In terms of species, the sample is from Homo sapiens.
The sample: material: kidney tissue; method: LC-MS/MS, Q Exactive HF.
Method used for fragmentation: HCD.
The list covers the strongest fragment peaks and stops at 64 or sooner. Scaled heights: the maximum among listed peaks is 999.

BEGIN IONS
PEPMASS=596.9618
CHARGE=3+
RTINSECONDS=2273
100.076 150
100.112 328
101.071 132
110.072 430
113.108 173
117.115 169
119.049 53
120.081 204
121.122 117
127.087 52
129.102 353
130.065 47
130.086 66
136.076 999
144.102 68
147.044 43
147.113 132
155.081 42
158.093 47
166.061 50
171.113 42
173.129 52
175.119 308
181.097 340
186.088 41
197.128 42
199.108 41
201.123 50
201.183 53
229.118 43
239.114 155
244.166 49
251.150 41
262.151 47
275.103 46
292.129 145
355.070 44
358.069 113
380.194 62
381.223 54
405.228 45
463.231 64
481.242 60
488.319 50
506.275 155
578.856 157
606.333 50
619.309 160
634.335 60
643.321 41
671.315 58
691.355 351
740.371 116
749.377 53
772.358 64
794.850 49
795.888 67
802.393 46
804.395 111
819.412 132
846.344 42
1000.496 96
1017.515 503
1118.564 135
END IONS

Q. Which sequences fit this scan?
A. YQELHTPTQGQTMVR (prob. 99%)

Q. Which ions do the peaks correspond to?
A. 175.12 = y1, 405.23 = y3, 506.28 = y4, 634.34 = y5, 691.36 = y6, 819.41 = y7, 1017.52 = y9, 1118.56 = y10, 749.38 = y13²⁺, 292.13 = b2, 671.32 = b5, 772.36 = b6, 158.09 = y1-NH3, 802.39 = y7-NH3, 1000.50 = y9-NH3, 619.31 = y11-H2O²⁺, 740.37 = y13-H2O²⁺, 804.40 = y14-H2O²⁺, 275.10 = b2-NH3, 643.32 = a5, 171.11 = int. TP-CO, 181.10 = int. TP-H2O, 186.09 = int. QG, 199.11 = int. TP, 239.11 = int. HT, 251.15 = int. LH, 380.19 = int. ELH, 481.24 = int. ELHT, 101.07 = imm Q, 110.07 = imm H, 136.08 = imm Y